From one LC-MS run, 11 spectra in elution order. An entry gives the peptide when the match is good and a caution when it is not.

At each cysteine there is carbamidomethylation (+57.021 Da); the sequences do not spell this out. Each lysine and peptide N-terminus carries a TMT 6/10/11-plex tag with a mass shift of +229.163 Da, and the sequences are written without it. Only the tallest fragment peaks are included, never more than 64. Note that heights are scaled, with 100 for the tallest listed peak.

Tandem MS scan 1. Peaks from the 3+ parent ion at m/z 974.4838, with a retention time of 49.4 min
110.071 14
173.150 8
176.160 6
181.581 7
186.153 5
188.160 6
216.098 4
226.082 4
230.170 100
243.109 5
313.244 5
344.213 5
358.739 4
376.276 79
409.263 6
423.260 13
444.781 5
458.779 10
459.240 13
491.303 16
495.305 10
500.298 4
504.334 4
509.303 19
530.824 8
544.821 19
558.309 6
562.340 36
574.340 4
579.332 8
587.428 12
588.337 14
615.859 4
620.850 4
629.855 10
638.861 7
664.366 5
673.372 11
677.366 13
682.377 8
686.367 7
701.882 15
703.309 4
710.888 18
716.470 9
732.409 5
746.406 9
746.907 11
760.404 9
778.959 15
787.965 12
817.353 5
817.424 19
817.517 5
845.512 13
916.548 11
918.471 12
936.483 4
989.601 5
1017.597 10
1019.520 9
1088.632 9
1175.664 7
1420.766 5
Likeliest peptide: KEEATASTSGAANQTTGT(ph)DADK, 0.98
Precursor mass error: +0.8 ppm
Explained intensity: 76%
Source protein: Polyadenylate-binding protein (PF3D7_1224300, Q8I5H4)
Peak identities:
110.071 14 ?
173.150 8 ?
176.160 6 ?
181.581 7 ?
186.153 5 ?
188.160 6 ?
216.098 4 SGA internal
226.082 4 ?
230.170 100 cleaved tag
243.109 5 NQ internal
313.244 5 ?
344.213 5 ?
358.739 4 b2²⁺
376.276 79 y1
409.263 6 ?
423.260 13 b3²⁺
444.781 5 ?
458.779 10 b4²⁺
459.240 13 ?
491.303 16 y2
495.305 10 ?
500.298 4 b5-H2O²⁺
504.334 4 ?
509.303 19 b5²⁺
530.824 8 ?
544.821 19 b6²⁺
558.309 6 ?
562.340 36 y3
574.340 4 ?
579.332 8 b7-H2O²⁺
587.428 12 b1
588.337 14 b7²⁺
615.859 4 ?
620.850 4 ?
629.855 10 b8-H2O²⁺
638.861 7 b8²⁺
664.366 5 ?
673.372 11 b9-H2O²⁺
677.366 13 y4
682.377 8 b9²⁺
686.367 7 ?
701.882 15 b10-H2O²⁺
703.309 4 ?
710.888 18 b10²⁺
716.470 9 b2
732.409 5 ?
746.406 9 b11²⁺
746.907 11 b11²⁺ isotope
760.404 9 y5-H3PO4
778.959 15 ?
787.965 12 ?
817.353 5 ?
817.424 19 y6-H3PO4
817.517 5 a3
845.512 13 b3
916.548 11 b4
918.471 12 y7-H3PO4
936.483 4 ?
989.601 5 a5
1017.597 10 b5
1019.520 9 y8-H3PO4
1088.632 9 b6
1175.664 7 b7
1420.766 5 b10

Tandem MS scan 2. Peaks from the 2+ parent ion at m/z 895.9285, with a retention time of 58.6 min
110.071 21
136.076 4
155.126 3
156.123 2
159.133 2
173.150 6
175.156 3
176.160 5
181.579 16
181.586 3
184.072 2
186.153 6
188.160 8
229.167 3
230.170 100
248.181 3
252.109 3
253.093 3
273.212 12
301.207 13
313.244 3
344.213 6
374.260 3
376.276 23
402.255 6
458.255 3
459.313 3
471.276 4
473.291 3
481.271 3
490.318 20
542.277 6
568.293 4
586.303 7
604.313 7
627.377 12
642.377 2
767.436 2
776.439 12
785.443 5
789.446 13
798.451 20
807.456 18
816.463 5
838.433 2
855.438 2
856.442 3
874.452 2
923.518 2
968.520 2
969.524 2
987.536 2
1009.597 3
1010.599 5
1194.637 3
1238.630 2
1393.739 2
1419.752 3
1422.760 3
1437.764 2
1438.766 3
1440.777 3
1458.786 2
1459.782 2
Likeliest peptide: ATS(ph)DLS(ph)SIHNK, 0.40; ATSDLS(ph)S(ph)IHNK, 0.30; ATS(ph)DLSS(ph)IHNK, 0.30
Positional isomers that this scan does not fully resolve.
Source protein: J domain-containing protein (PF3D7_1142100, Q8IHU4)
Peak identities, taking the likeliest candidate:
110.071 21 imm(H)
136.076 4 ?
155.126 3 ?
156.123 2 ?
159.133 2 ?
173.150 6 ?
175.156 3 ?
176.160 5 ?
181.579 16 ?
181.586 3 ?
184.072 2 ?
186.153 6 ?
188.160 8 ?
229.167 3 ?
230.170 100 cleaved tag
248.181 3 ?
252.109 3 ?
253.093 3 ?
273.212 12 a1
301.207 13 b1
313.244 3 ?
344.213 6 ?
374.260 3 a2
376.276 23 y1
402.255 6 b2
458.255 3 ?
459.313 3 ?
471.276 4 b3-H3PO4
473.291 3 y2-NH3
481.271 3 ?
490.318 20 y2
542.277 6 ?
568.293 4 ?
586.303 7 b4-H3PO4
604.313 7 ?
627.377 12 y3
642.377 2 ?
767.436 2 ?
776.439 12 ?
785.443 5 ?
789.446 13 ?
798.451 20 ?
807.456 18 ?
816.463 5 ?
838.433 2 ?
855.438 2 ?
856.442 3 ?
874.452 2 ?
923.518 2 ?
968.520 2 ?
969.524 2 ?
987.536 2 ?
1009.597 3 y7-H3PO4
1010.599 5 ?
1194.637 3 ?
1238.630 2 ?
1393.739 2 ?
1419.752 3 ?
1422.760 3 ?
1437.764 2 ?
1438.766 3 ?
1440.777 3 ?
1458.786 2 ?
1459.782 2 ?

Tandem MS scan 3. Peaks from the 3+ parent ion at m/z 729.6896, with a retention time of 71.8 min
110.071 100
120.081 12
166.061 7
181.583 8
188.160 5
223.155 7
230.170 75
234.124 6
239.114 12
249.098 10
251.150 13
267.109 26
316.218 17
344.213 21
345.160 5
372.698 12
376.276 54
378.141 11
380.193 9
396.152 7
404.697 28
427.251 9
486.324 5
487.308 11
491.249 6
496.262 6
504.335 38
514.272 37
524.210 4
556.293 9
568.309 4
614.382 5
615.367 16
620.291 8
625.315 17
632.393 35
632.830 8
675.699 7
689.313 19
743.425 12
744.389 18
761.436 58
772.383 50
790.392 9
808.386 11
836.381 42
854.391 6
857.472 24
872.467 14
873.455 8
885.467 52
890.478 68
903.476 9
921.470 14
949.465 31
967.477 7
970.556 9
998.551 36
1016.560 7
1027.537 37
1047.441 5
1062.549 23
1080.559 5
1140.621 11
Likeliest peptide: NM(ox)ES(ph)FIIHEEQQK, 0.99
Precursor mass error: -0.7 ppm
Explained intensity: 70%
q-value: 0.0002
Source protein: Uncharacterized protein (PF3D7_1021700, Q8IJI6)
Peak identities:
110.071 100 imm(H)
120.081 12 imm(F)
166.061 7 ?
181.583 8 ?
188.160 5 ?
223.155 7 IH-CO internal
230.170 75 cleaved tag
234.124 6 ?
239.114 12 HE-CO internal
249.098 10 HE-H2O internal
251.150 13 IH internal
267.109 26 HE internal
316.218 17 a1
344.213 21 b1
345.160 5 ?
372.698 12 ?
376.276 54 y1
378.141 11 HEE-H2O internal
380.193 9 IHE internal
396.152 7 HEE internal
404.697 28 ?
427.251 9 b2-CH4SO
486.324 5 y2-H2O
487.308 11 y2-NH3
491.249 6 b2
496.262 6 ?
504.335 38 y2
514.272 37 y6²⁺
524.210 4 HEEQ internal
556.293 9 b3-CH4SO
568.309 4 ?
614.382 5 y3-H2O
615.367 16 y3-NH3
620.291 8 b3
625.315 17 ?
632.393 35 y3
632.830 8 ?
675.699 7 ?
689.313 19 b4-H3PO4
743.425 12 y4-H2O
744.389 18 ?
761.436 58 y4
772.383 50 ?
790.392 9 ?
808.386 11 ?
836.381 42 b5-H3PO4
854.391 6 ?
857.472 24 ?
872.467 14 y5-H2O
873.455 8 y5-NH3
885.467 52 ?
890.478 68 y5
903.476 9 ?
921.470 14 ?
949.465 31 b6-H3PO4
967.477 7 ?
970.556 9 ?
998.551 36 ?
1016.560 7 ?
1027.537 37 y6
1047.441 5 b6
1062.549 23 b7-H3PO4
1080.559 5 ?
1140.621 11 y7

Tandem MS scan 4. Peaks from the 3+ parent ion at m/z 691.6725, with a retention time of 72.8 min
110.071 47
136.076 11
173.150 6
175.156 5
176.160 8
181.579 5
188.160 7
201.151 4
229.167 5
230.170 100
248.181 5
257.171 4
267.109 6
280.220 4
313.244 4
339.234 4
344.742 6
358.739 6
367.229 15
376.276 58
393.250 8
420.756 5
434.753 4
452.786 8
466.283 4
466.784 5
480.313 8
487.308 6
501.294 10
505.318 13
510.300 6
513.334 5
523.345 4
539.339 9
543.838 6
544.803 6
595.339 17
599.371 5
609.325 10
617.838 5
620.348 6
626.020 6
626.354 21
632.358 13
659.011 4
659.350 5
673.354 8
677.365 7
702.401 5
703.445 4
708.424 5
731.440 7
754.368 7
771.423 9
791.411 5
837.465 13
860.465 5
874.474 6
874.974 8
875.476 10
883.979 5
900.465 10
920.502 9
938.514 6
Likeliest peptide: HLDLETHES(ph)YYK, 0.99
Precursor mass error: -3.1 ppm
Explained intensity: 53%
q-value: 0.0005
Source protein: Uncharacterized protein (PF3D7_1207000, Q8I5X5)
Peak identities:
110.071 47 imm(H)
136.076 11 imm(Y)
173.150 6 ?
175.156 5 ?
176.160 8 ?
181.579 5 ?
188.160 7 ?
201.151 4 ?
229.167 5 ?
230.170 100 cleaved tag
248.181 5 ?
257.171 4 ?
267.109 6 ?
280.220 4 ?
313.244 4 ?
339.234 4 a1
344.742 6 ?
358.739 6 ?
367.229 15 b1
376.276 58 y1
393.250 8 ?
420.756 5 ?
434.753 4 ?
452.786 8 ?
466.283 4 ?
466.784 5 ?
480.313 8 b2
487.308 6 ?
501.294 10 ?
505.318 13 ?
510.300 6 ?
513.334 5 ?
523.345 4 ?
539.339 9 y2
543.838 6 ?
544.803 6 ?
595.339 17 b3
599.371 5 ?
609.325 10 ?
617.838 5 ?
620.348 6 ?
626.020 6 ?
626.354 21 ?
632.358 13 ?
659.011 4 precursor-H3PO4³⁺
659.350 5 precursor-H3PO4³⁺ isotope
673.354 8 ?
677.365 7 ?
702.401 5 y3
703.445 4 ?
708.424 5 b4
731.440 7 ?
754.368 7 ?
771.423 9 y4-H3PO4
791.411 5 ?
837.465 13 b5
860.465 5 ?
874.474 6 ?
874.974 8 ?
875.476 10 ?
883.979 5 ?
900.465 10 y5-H3PO4
920.502 9 b6-H2O
938.514 6 b6

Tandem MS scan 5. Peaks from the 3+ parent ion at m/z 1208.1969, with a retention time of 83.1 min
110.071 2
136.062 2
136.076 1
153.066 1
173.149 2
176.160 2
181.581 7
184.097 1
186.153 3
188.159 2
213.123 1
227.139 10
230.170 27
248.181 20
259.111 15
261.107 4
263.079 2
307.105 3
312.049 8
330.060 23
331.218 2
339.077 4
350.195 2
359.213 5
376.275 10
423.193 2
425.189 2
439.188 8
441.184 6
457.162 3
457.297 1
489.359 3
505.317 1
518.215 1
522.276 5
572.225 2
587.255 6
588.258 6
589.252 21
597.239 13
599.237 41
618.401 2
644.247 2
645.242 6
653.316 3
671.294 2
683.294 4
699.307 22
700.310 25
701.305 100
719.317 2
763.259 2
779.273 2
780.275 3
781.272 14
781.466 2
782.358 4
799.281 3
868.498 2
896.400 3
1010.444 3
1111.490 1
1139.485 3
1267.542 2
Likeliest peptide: EYMENNEQSM(ox)NQSDDNALT(ph)NTSYEIK, 0.35; EYMENNEQSM(ox)NQSDDNALTNT(ph)SYEIK, 0.20; EYMENNEQS(ph)M(ox)NQSDDNALTNTSYEIK, 0.15; EYMENNEQSM(ox)NQS(ph)DDNALTNTSYEIK, 0.15
Positional isomers that this scan does not fully resolve.
Source protein: Uncharacterized protein (PF3D7_0408100, Q9U0K5)
Peak identities, taking the likeliest candidate:
110.071 2 ?
136.062 2 ?
136.076 1 imm(Y)
153.066 1 ?
173.149 2 ?
176.160 2 ?
181.581 7 ?
184.097 1 ?
186.153 3 ?
188.159 2 ?
213.123 1 ?
227.139 10 ?
230.170 27 cleaved tag
248.181 20 ?
259.111 15 ?
261.107 4 ?
263.079 2 ?
307.105 3 ?
312.049 8 ?
330.060 23 ?
331.218 2 a1
339.077 4 ?
350.195 2 ?
359.213 5 b1
376.275 10 y1
423.193 2 ?
425.189 2 ?
439.188 8 ?
441.184 6 ?
457.162 3 ?
457.297 1 ?
489.359 3 y2
505.317 1 ?
518.215 1 ?
522.276 5 b2
572.225 2 ?
587.255 6 ?
588.258 6 ?
589.252 21 ?
597.239 13 ?
599.237 41 ?
618.401 2 y3
644.247 2 ?
645.242 6 ?
653.316 3 b3
671.294 2 ?
683.294 4 ?
699.307 22 ?
700.310 25 ?
701.305 100 ?
719.317 2 ?
763.259 2 ?
779.273 2 ?
780.275 3 ?
781.272 14 ?
781.466 2 y4
782.358 4 b4
799.281 3 ?
868.498 2 y5
896.400 3 b5
1010.444 3 b6
1111.490 1 a7
1139.485 3 b7
1267.542 2 b8

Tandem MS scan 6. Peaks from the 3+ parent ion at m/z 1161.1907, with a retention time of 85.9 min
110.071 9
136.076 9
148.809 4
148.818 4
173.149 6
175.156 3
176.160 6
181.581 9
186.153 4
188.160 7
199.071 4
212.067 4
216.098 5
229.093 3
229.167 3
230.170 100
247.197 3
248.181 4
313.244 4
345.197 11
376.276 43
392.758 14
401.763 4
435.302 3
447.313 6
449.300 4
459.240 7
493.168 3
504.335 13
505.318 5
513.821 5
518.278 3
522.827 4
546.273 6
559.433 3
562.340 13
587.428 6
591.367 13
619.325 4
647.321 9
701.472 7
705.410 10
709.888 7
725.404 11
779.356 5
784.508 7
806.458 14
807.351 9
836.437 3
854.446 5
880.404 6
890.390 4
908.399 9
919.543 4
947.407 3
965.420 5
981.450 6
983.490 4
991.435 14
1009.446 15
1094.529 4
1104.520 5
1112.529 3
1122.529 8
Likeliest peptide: DNSTCTTILS(ph)NNEMNTNDNNLTNSGAK, 0.65; DNSTCTTILSNNEMNT(ph)NDNNLTNSGAK, 0.30
Positional isomers that this scan does not fully resolve.
Source protein: PH domain-containing protein (PF3D7_1141300, Q8IHV2)
Peak identities, taking the likeliest candidate:
110.071 9 ?
136.076 9 ?
148.809 4 ?
148.818 4 ?
173.149 6 ?
175.156 3 ?
176.160 6 ?
181.581 9 ?
186.153 4 ?
188.160 7 ?
199.071 4 ?
212.067 4 ?
216.098 5 SGA internal
229.093 3 ?
229.167 3 ?
230.170 100 cleaved tag
247.197 3 ?
248.181 4 ?
313.244 4 ?
345.197 11 b1
376.276 43 y1
392.758 14 ?
401.763 4 ?
435.302 3 ?
447.313 6 y2
449.300 4 ?
459.240 7 b2
493.168 3 ?
504.335 13 y3
505.318 5 ?
513.821 5 ?
518.278 3 a3
522.827 4 ?
546.273 6 b3
559.433 3 ?
562.340 13 ?
587.428 6 ?
591.367 13 y4
619.325 4 a4
647.321 9 b4
701.472 7 ?
705.410 10 y5
709.888 7 ?
725.404 11 ?
779.356 5 a5
784.508 7 ?
806.458 14 y6
807.351 9 b5
836.437 3 ?
854.446 5 ?
880.404 6 a6
890.390 4 b6-H2O
908.399 9 b6
919.543 4 y7
947.407 3 ?
965.420 5 ?
981.450 6 a7
983.490 4 ?
991.435 14 b7-H2O
1009.446 15 b7
1094.529 4 a8
1104.520 5 b8-H2O
1112.529 3 ?
1122.529 8 b8

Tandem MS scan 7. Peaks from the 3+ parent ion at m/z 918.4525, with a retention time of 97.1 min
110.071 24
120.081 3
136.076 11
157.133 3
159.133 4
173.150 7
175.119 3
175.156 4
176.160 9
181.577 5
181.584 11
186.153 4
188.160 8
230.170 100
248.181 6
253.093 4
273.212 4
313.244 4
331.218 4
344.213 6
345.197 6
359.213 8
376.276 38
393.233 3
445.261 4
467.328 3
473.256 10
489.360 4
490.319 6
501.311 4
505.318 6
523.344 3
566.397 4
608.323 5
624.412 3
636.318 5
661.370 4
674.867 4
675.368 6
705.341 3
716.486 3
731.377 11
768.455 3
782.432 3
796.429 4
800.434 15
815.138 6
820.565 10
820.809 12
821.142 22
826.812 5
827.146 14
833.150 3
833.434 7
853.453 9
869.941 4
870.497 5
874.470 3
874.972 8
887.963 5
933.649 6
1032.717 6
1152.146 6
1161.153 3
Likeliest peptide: NTNNEM(ox)S(ph)EM(ox)NNVTLKSK, 0.65; NTNNEM(ox)SEM(ox)NNVT(ph)LKSK, 0.25
Positional isomers that this scan does not fully resolve.
Source protein: Zinc finger protein, putative (PF3D7_1433400, Q8ILC9)
Peak identities, taking the likeliest candidate:
110.071 24 ?
120.081 3 ?
136.076 11 ?
157.133 3 ?
159.133 4 ?
173.150 7 ?
175.119 3 ?
175.156 4 ?
176.160 9 ?
181.577 5 ?
181.584 11 ?
186.153 4 ?
188.160 8 ?
230.170 100 cleaved tag
248.181 6 ?
253.093 4 ?
273.212 4 ?
313.244 4 ?
331.218 4 ?
344.213 6 b1
345.197 6 ?
359.213 8 ?
376.276 38 y1
393.233 3 ?
445.261 4 b2
467.328 3 y4²⁺
473.256 10 ?
489.360 4 ?
490.319 6 ?
501.311 4 ?
505.318 6 ?
523.344 3 ?
566.397 4 ?
608.323 5 ?
624.412 3 y7²⁺
636.318 5 ?
661.370 4 ?
674.867 4 ?
675.368 6 ?
705.341 3 ?
716.486 3 ?
731.377 11 ?
768.455 3 ?
782.432 3 ?
796.429 4 ?
800.434 15 ?
815.138 6 ?
820.565 10 y3
820.809 12 ?
821.142 22 ?
826.812 5 ?
827.146 14 ?
833.150 3 ?
833.434 7 ?
853.453 9 ?
869.941 4 ?
870.497 5 ?
874.470 3 ?
874.972 8 ?
887.963 5 ?
933.649 6 y4
1032.717 6 ?
1152.146 6 ?
1161.153 3 ?

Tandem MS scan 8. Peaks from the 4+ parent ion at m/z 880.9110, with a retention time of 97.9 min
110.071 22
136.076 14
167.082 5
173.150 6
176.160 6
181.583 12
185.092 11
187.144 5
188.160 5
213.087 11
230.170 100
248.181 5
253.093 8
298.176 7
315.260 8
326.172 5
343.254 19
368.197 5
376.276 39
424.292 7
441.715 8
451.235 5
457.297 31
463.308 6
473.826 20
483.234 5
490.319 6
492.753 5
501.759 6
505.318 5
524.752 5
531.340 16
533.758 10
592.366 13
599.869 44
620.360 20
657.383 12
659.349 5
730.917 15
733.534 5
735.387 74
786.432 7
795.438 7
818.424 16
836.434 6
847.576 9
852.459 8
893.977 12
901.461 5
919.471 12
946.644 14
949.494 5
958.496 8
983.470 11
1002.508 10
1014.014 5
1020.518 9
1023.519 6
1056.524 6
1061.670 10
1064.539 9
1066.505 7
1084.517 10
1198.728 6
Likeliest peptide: LNYDM(ox)TTIT(ph)EET(ph)NEFDHDVNKK, 0.40; LNYDM(ox)TT(ph)ITEET(ph)NEFDHDVNKK, 0.35; LNYDM(ox)T(ph)TITEET(ph)NEFDHDVNKK, 0.20
Positional isomers that this scan does not fully resolve.
Source protein: Uncharacterized protein (PF3D7_1036900, A0A143ZYL5)
Peak identities, taking the likeliest candidate:
110.071 22 imm(H)
136.076 14 imm(Y)
167.082 5 ?
173.150 6 ?
176.160 6 ?
181.583 12 ?
185.092 11 ?
187.144 5 ?
188.160 5 ?
213.087 11 ?
230.170 100 cleaved tag
248.181 5 ?
253.093 8 DH internal
298.176 7 ?
315.260 8 a1
326.172 5 ?
343.254 19 b1
368.197 5 ?
376.276 39 y1
424.292 7 y3²⁺
441.715 8 ?
451.235 5 ?
457.297 31 b2
463.308 6 ?
473.826 20 y4²⁺
483.234 5 ?
490.319 6 ?
492.753 5 ?
501.759 6 ?
505.318 5 ?
524.752 5 ?
531.340 16 y5²⁺
533.758 10 ?
592.366 13 a3
599.869 44 y6²⁺
620.360 20 b3
657.383 12 y7²⁺
659.349 5 ?
730.917 15 y8²⁺
733.534 5 y2
735.387 74 b4
786.432 7 y9-H2O²⁺
795.438 7 y9²⁺
818.424 16 b5-CH4SO
836.434 6 ?
847.576 9 y3
852.459 8 y10²⁺
893.977 12 y11-H3PO4²⁺
901.461 5 ?
919.471 12 b6-CH4SO
946.644 14 y4
949.494 5 ?
958.496 8 y12-H3PO4²⁺
983.470 11 b6
1002.508 10 ?
1014.014 5 ?
1020.518 9 b7-CH4SO
1023.519 6 ?
1056.524 6 a7
1061.670 10 y5
1064.539 9 ?
1066.505 7 b7-H2O
1084.517 10 b7
1198.728 6 y6

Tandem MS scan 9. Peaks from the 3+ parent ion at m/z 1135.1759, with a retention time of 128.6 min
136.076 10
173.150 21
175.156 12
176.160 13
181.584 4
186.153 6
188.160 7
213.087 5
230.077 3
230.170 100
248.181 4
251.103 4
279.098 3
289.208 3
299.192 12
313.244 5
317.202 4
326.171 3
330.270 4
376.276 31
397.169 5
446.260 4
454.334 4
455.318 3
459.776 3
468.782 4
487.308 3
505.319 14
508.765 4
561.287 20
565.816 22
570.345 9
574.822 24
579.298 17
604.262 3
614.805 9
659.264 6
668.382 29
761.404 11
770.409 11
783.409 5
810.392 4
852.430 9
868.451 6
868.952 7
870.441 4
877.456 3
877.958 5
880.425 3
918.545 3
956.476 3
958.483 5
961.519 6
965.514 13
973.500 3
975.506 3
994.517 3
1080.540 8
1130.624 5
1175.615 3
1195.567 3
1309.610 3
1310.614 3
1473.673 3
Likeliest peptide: S(ph)FDKPDIYDVDYNDDIS(ph)DYEK, 0.99
Precursor mass error: -0.6 ppm
Explained intensity: 66%
Source protein: peptidylprolyl isomerase (PF3D7_0812500, Q8IAW1)
Peak identities:
136.076 10 imm(Y)
173.150 21 ?
175.156 12 ?
176.160 13 ?
181.584 4 ?
186.153 6 ?
188.160 7 ?
213.087 5 PD internal
230.077 3 ND internal
230.170 100 cleaved tag
248.181 4 ?
251.103 4 YD-CO internal
279.098 3 YD internal
289.208 3 ?
299.192 12 ?
313.244 5 ?
317.202 4 ?
326.171 3 PDI internal
330.270 4 ?
376.276 31 y1
397.169 5 b1
446.260 4 b2-H3PO4
454.334 4 ?
455.318 3 KP internal
459.776 3 b4-H3PO4²⁺
468.782 4 ?
487.308 3 y2-H2O
505.319 14 y2
508.765 4 b4²⁺
561.287 20 b3-H3PO4
565.816 22 b6-H3PO4²⁺
570.345 9 DKP internal
574.822 24 ?
579.298 17 ?
604.262 3 PDIYD internal
614.805 9 b6²⁺
659.264 6 b3
668.382 29 y3
761.404 11 b9-H3PO4²⁺
770.409 11 ?
783.409 5 y4
810.392 4 b9²⁺
852.430 9 y5-H3PO4
868.451 6 b11-H3PO4²⁺
868.952 7 b11-H3PO4²⁺ isotope
870.441 4 ?
877.456 3 ?
877.958 5 ?
880.425 3 ?
918.545 3 b4-H3PO4
956.476 3 ?
958.483 5 ?
961.519 6 ?
965.514 13 y6-H3PO4
973.500 3 ?
975.506 3 ?
994.517 3 ?
1080.540 8 y7-H3PO4
1130.624 5 b6-H3PO4
1175.615 3 ?
1195.567 3 y8-H3PO4
1309.610 3 y9-H3PO4
1310.614 3 y9-H3PO4 isotope
1473.673 3 ?

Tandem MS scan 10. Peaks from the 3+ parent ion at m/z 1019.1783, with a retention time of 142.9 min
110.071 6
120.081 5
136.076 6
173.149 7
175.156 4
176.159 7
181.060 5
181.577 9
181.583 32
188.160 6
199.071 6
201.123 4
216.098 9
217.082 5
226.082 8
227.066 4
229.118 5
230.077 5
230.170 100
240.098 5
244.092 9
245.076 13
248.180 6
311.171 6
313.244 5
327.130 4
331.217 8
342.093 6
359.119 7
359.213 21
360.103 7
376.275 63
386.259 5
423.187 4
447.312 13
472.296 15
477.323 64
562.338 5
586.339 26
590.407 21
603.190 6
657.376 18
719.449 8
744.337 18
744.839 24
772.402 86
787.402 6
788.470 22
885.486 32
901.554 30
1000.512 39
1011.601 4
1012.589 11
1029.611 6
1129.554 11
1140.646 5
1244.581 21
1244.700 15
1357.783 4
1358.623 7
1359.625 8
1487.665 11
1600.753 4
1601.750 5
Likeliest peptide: ELNADIDEDNELLSQQLS(ph)EITK, 0.99
Precursor mass error: +2.6 ppm
Explained intensity: 77%
Source protein: Pre-mRNA-splicing regulator, putative (PF3D7_1230800, Q8I5B2)
Peak identities:
110.071 6 ?
120.081 5 ?
136.076 6 ?
173.149 7 ?
175.156 4 ?
176.159 7 ?
181.060 5 ?
181.577 9 ?
181.583 32 ?
188.160 6 ?
199.071 6 ?
201.123 4 LS internal
216.098 9 SQ internal
217.082 5 DE-CO internal
226.082 8 NE-H2O internal
227.066 4 DE-H2O internal
229.118 5 DI internal
230.077 5 DN internal
230.170 100 cleaved tag
240.098 5 ?
244.092 9 NE internal
245.076 13 DE internal
248.180 6 ?
311.171 6 ?
313.244 5 ?
327.130 4 ?
331.217 8 a1
342.093 6 DED-H2O internal
359.119 7 EDN internal
359.213 21 b1
360.103 7 DED internal
376.275 63 y1
386.259 5 ?
423.187 4 ?
447.312 13 ?
472.296 15 b2
477.323 64 y2
562.338 5 ?
586.339 26 b3
590.407 21 y3
603.190 6 ?
657.376 18 b4
719.449 8 y4
744.337 18 ?
744.839 24 ?
772.402 86 b5
787.402 6 ?
788.470 22 y5-H3PO4
885.486 32 b6
901.554 30 y6-H3PO4
1000.512 39 b7
1011.601 4 ?
1012.589 11 ?
1029.611 6 y7-H3PO4
1129.554 11 b8
1140.646 5 ?
1244.581 21 b9
1244.700 15 y9-H3PO4
1357.783 4 y10-H3PO4
1358.623 7 b10
1359.625 8 b10 isotope
1487.665 11 b11
1600.753 4 b12
1601.750 5 b12 isotope

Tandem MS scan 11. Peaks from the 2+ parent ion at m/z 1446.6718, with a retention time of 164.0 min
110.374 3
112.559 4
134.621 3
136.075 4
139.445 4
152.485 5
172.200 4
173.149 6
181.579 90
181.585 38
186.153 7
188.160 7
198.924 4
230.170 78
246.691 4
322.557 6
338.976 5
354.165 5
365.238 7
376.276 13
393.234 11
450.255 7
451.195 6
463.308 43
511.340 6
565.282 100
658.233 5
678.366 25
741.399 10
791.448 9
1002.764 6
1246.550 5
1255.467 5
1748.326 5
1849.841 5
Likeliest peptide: YGDIIQS(ph)DTES(ph)VLNNIYDSK, 0.45; YGDIIQS(ph)DT(ph)ESVLNNIYDSK, 0.25; YGDIIQSDT(ph)ES(ph)VLNNIYDSK, 0.15
Positional isomers that this scan does not fully resolve.
Source protein: Ribonuclease, putative (PF3D7_0615400, C6KSZ5)
Peak identities, taking the likeliest candidate:
110.374 3 ?
112.559 4 ?
134.621 3 ?
136.075 4 imm(Y)
139.445 4 ?
152.485 5 ?
172.200 4 ?
173.149 6 ?
181.579 90 ?
181.585 38 ?
186.153 7 ?
188.160 7 ?
198.924 4 ?
230.170 78 cleaved tag
246.691 4 ?
322.557 6 ?
338.976 5 ?
354.165 5 ?
365.238 7 a1
376.276 13 y1
393.234 11 b1
450.255 7 b2
451.195 6 ?
463.308 43 y2
511.340 6 ?
565.282 100 b3
658.233 5 ?
678.366 25 b4
741.399 10 y4
791.448 9 b5
1002.764 6 ?
1246.550 5 ?
1255.467 5 ?
1748.326 5 ?
1849.841 5 ?

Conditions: The biological source of the sample is Plasmodium falciparum 3D7. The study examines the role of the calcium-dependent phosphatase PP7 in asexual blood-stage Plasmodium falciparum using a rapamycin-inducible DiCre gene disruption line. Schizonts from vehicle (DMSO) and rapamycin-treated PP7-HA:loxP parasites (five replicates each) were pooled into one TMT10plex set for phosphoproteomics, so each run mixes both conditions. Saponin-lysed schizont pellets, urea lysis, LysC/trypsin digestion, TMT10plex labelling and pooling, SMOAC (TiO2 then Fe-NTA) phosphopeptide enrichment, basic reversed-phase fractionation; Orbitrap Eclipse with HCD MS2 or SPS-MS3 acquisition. Sample conditions: strain: 3D7 DiCre PP7-HA:loxP; material: schizonts (saponin-lysed parasite pellet); medium: RPMI 1640 with Albumax II in human erythrocytes; extract: SMOAC phosphopeptide enrichment, basic reversed-phase fractionation; tmt channels: vehicle (DMSO) vs rapamycin-induced PP7 disruption, 5 each; fraction: fraction 4. Digestion was done with trypsin. Recorded with HCD fragmentation (instrument: Orbitrap Eclipse).